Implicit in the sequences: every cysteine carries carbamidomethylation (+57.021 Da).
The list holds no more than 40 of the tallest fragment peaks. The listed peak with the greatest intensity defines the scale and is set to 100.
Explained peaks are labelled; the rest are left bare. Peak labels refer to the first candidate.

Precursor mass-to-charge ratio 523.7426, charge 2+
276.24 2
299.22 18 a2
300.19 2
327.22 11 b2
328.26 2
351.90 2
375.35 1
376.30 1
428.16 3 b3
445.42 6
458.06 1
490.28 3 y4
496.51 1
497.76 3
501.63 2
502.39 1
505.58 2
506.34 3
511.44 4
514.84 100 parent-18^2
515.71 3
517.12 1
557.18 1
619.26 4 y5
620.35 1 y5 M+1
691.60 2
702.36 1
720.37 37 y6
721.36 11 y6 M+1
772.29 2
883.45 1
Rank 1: YYTEDVTR (prob. 0.99)
Modified residues: none
Bonds covered: 3 of 7
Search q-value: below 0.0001

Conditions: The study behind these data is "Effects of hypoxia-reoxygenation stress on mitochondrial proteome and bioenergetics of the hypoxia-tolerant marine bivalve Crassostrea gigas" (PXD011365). The sample is from Magallana gigas. Sample conditions: material: gill mitochondria; extract: phosphoprotein-enriched mitochondrial proteins. Proteins were cut into peptides with trypsin. Fragment m/z values are accurate only to about 0.5.